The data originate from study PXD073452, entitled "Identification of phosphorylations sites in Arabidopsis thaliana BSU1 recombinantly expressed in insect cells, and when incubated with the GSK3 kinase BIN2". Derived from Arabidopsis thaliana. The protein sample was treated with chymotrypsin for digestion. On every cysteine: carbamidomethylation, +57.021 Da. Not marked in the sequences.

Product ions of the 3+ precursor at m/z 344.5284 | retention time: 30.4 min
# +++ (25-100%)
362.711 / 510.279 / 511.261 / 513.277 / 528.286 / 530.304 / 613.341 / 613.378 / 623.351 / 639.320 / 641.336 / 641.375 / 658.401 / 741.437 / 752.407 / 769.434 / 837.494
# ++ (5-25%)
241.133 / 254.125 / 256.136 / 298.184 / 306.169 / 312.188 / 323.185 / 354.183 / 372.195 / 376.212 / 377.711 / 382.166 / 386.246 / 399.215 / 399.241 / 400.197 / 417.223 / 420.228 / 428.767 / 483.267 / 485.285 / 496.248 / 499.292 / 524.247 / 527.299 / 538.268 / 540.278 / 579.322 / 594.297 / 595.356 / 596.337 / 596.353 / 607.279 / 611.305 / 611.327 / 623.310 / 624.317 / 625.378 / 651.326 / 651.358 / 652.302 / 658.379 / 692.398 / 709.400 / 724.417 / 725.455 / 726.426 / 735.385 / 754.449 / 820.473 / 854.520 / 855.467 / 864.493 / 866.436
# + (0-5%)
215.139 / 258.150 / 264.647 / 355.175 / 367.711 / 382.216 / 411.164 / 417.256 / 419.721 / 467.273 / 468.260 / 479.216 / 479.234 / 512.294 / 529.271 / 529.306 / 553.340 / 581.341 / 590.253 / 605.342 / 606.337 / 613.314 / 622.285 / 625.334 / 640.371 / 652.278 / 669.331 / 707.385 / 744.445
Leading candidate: KNRELQLM, probability 35% or KNRELQIM, probability 35%
Leucine and isoleucine cannot be told apart here.
Neutral mass: 1030.563 Da
Peaks accounted for, assuming the first: 256.136 -> b4-NH3++, 264.647 -> b4++, 312.188 -> b5-H2O++, 376.212 -> b6-H2O++, 382.216 -> b3-NH3, 399.241 -> b3, 510.279 -> b4-H2O, 511.261 -> b4-NH3, 513.277 -> internal-NREL, 528.286 -> b4, 613.378 -> a5, 623.351 -> b5-H2O, 641.375 -> b5, 741.437 -> a6, 752.407 -> b6-NH3, 769.434 -> b6, 864.493 -> b7-H2O